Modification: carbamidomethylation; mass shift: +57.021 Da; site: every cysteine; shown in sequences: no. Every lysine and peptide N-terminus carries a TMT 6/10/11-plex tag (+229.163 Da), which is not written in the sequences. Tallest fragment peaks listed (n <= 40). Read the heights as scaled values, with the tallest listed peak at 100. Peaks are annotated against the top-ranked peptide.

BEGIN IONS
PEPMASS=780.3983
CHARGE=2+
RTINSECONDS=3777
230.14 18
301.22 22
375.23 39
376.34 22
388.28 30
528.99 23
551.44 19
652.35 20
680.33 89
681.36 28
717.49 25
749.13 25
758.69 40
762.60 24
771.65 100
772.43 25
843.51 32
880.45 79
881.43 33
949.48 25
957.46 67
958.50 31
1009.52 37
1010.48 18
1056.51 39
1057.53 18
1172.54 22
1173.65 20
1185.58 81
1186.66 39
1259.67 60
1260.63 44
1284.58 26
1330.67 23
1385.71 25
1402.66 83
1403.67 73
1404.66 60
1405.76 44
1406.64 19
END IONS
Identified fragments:
375.23  y3
717.49  y6
880.45  y7
1009.52  y8
1172.54  y9
1259.67  y10
301.22  b1
388.28  b2
551.44  b3
680.33  b4
843.51  b5
957.46  b6
1056.51  b7
1185.58  b8
1284.58  b9
1385.71  b10
652.35  a4
771.65  p-18(2+)
681.36  b4 iso1
881.43  y7 iso1
958.50  b6 iso1
1010.48  y8 iso1
1057.53  b7 iso1
1173.65  y9 iso1
1186.66  b8 iso1
1260.63  y10 iso1
Proposed peptide: ASYEYNVEVTR
Match confidence: 99%
Other candidates: none in contention
Modifications: only the fixed ones; Monoisotopic mass: 1558.7830 Da; Precursor error: -0.6 ppm; Matched intensity: 67%; Protein match: Fructose-1,6-bisphosphate aldolase (cbbA, Q8VW88); Neutral mass: 1558.782 Da; Cleavage: one end was not made by the enzyme

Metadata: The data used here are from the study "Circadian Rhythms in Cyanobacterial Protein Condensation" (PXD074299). The analysed material came from Synechococcus elongatus PCC 7942 = FACHB-805. Pellet and supernatant proteins chloroform-methanol extracted, trypsin digested, TMT labelled and fractionated; nano C18 Reprosil column, 180 min ACN gradient, Orbitrap Fusion Lumos DDA top20 HCD. Sample conditions: strain: PCC 7942; time: dawn; extract: insoluble pellet fraction. Proteins were digested with trypsin. MS2 spectra: CID, acquired on Orbitrap Fusion Lumos. Expect fragment mass errors of up to 0.5 m/z.